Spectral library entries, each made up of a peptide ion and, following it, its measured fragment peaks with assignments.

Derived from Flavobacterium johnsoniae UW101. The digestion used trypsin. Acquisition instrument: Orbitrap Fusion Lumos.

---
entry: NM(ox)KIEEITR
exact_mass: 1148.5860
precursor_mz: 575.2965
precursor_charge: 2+
peak_mz: [129.101, 153.065, 170.091, 175.118, 181.060, 182.067, 198.086, 212.138, 215.138, 243.133, 245.058, 250.117, 259.139, 262.084, 264.133, 274.117, 276.137, 276.165, 291.144, 292.128, 309.155, 326.181, 328.131, 345.157, 356.126, 372.174, 373.152, 389.220, 389.249, 390.179, 394.243, 421.254, 422.237, 436.246, 439.264, 444.759, 476.756, 486.236, 486.277, 491.270, 500.276, 503.263, 517.267, 518.285, 518.778, 523.269, 525.780, 526.275, 534.292, 534.786, 543.299, 558.275, 566.785, 568.304, 629.322, 647.333, 742.406, 760.416, 770.401, 870.497, 871.485, 888.509, 898.494, 971.546]
ab: [17, 2, 15, 9, 22, 4, 12, 5, 2, 2, 6, 2, 3, 25, 2, 2, 4, 6, 2, 7, 10, 3, 5, 2, 5, 2, 6, 2, 11, 4, 2, 2, 3, 3, 7, 17, 1, 2, 7, 9, 2, 5, 2, 22, 7, 4, 4, 8, 2, 28, 39, 2, 12, 1, 5, 82, 2, 100, 3, 1, 4, 72, 1, 2]
assignment: [null, null, null, "y1", null, null, "b2-CH4SO", null, "int(IT)", "b4-H2O^2", "b2-NH3", null, "y2-NH3", "b2", null, null, "int(M(ox)K)", "y2", null, null, null, "b3-CH4SO", null, null, null, "int(IEE)", "b3-NH3", "int(M(ox)KI)", "y3", "b3", null, null, null, "y7-NH3^2", "b4-CH4SO", "y7^2", null, "b4-NH3", null, null, "y4-H2O", "b4", null, null, null, null, null, null, null, null, "p-CH4SO^2", null, "p-NH3^2", "b5-CH4SO", "y5-H2O", "y5", "y6-H2O", "y6", null, "y7-H2O", "y7-NH3", "y7", null, "y8-CH4SO"]
ID confidence: 0.99